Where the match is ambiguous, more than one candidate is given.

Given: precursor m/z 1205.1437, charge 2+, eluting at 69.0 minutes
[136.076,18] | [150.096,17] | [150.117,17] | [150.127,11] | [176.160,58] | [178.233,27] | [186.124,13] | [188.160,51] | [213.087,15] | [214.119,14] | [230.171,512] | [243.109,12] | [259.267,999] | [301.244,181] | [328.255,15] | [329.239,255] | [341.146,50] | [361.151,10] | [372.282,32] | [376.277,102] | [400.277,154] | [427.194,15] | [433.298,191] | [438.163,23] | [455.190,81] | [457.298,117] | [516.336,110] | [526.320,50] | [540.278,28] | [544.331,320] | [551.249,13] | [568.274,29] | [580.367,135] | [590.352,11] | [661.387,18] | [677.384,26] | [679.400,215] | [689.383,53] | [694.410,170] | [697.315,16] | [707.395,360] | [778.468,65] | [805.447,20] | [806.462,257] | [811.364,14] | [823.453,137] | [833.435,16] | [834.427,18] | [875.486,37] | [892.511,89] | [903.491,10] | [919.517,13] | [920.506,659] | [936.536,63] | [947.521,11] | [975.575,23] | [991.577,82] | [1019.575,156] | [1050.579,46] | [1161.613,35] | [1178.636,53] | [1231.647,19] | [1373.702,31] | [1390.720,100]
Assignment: [TMT6plex]-VAGSYVNVPDQNIENFGK[TMT6plex] - very high, 99%
Mods: a TMT 6/10/11-plex tag on the N-terminus and a TMT 6/10/11-plex tag on K18
Monoisotopic mass: 2408.2742 Da
Share of listed intensity explained: 78%
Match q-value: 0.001
Source protein: Uncharacterized FAD-linked oxidoreductase YvdP (yvdP, O06997)
Taxon: Bacillus subtilis
Neutral mass: 2408.273 Da
Termini: one end was not made by the enzyme
Residues the ladder does not order: P9-D10
What each peak is: 136.076 -> immonium Y; 186.124 -> internal VN-CO; 213.087 -> internal PD; 214.119 -> internal VN; 230.171 -> cleaved tag; 243.109 -> internal QN; 301.244 -> a1; 329.239 -> b1; 341.146 -> internal PDQ; 372.282 -> a2; 376.277 -> y1; 400.277 -> b2; 433.298 -> y2; 455.190 -> internal PDQN; 457.298 -> b3; 516.336 -> a4; 526.320 -> b4-H2O; 544.331 -> b4; 568.274 -> internal PDQNI; 580.367 -> y3; 677.384 -> y4-NH3; 679.400 -> a5; 689.383 -> b5-H2O; 694.410 -> y4; 697.315 -> internal PDQNIE; 707.395 -> b5; 778.468 -> a6; 805.447 -> y5-H2O; 806.462 -> b6; 823.453 -> y5; 892.511 -> a7; 919.517 -> y6-NH3; 920.506 -> b7; 936.536 -> y6; 991.577 -> a8; 1019.575 -> b8; 1050.579 -> y7; 1161.613 -> y8-NH3; 1178.636 -> y8; 1231.647 -> b10; 1373.702 -> y10-NH3; 1390.720 -> y10

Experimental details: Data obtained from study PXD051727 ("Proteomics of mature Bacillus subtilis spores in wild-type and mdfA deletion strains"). The sample was sourced from Bacillus subtilis PY79. Sample details: strain: PY79; material: mature spores; extract: high pH reversed-phase peptide fraction; fraction: 4. Proteolysis was carried out with trypsin. Instrument for these spectra: Orbitrap Fusion.